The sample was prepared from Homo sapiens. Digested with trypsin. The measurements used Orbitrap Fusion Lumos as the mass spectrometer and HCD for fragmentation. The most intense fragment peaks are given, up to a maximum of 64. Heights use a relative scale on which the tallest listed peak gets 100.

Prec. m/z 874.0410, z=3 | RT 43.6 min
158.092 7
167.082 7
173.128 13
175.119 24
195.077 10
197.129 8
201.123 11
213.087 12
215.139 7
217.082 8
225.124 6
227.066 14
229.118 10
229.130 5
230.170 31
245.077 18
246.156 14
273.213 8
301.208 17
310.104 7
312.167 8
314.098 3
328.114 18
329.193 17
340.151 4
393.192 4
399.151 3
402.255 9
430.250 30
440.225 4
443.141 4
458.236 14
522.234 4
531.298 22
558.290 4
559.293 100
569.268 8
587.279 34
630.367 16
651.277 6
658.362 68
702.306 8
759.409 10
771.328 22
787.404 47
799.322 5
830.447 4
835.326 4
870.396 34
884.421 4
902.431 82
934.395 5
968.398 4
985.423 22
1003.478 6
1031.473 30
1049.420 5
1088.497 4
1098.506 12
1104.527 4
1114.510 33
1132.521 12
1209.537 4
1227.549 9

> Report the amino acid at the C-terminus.
Arginine, i.e. R.

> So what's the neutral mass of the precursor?
M = (m/z − 1.00728) × 3 = 2619.101 Da.

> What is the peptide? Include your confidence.
(+229.16)-AEEVEDETVELDVS(+79.97)DEEM(+15.99)AR
How sure: very strong

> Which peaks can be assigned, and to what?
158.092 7 y1-NH3
167.082 7 ?
173.128 13 TV-CO internal
175.119 24 y1
195.077 10 ?
197.129 8 ?
201.123 11 TV internal
213.087 12 ?
215.139 7 ?
217.082 8 ED-CO internal
225.124 6 ?
227.066 14 ED-H2O internal
229.118 10 EV internal
229.130 5 y2-NH3
230.170 31 cleaved tag
245.077 18 ED internal
246.156 14 y2
273.213 8 a1
301.208 17 b1
310.104 7 ?
312.167 8 ?
314.098 3 ?
328.114 18 ?
329.193 17 y3-CH4SO
340.151 4 ?
393.192 4 y3
399.151 3 ?
402.255 9 a2
430.250 30 b2
440.225 4 ?
443.141 4 ?
458.236 14 y4-CH4SO
522.234 4 y4
531.298 22 a3
558.290 4 ?
559.293 100 b3
569.268 8 ?
587.279 34 y5-CH4SO
630.367 16 a4
651.277 6 y5
658.362 68 b4
702.306 8 y6-CH4SO
759.409 10 a5
771.328 22 ?
787.404 47 b5
799.322 5 ?
830.447 4 ?
835.326 4 y7-H3PO4
870.396 34 ?
884.421 4 b6-H2O
902.431 82 b6
934.395 5 y8-H3PO4
968.398 4 ?
985.423 22 ?
1003.478 6 a7
1031.473 30 b7
1049.420 5 y9-H3PO4
1088.497 4 ?
1098.506 12 ?
1104.527 4 a8
1114.510 33 b8-H2O
1132.521 12 b8
1209.537 4 ?
1227.549 9 ?

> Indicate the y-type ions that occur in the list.
y1, y2, y3, y4 and y5.

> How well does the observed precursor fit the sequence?
Error +1.0 ppm vs. calculated m/z 874.0401.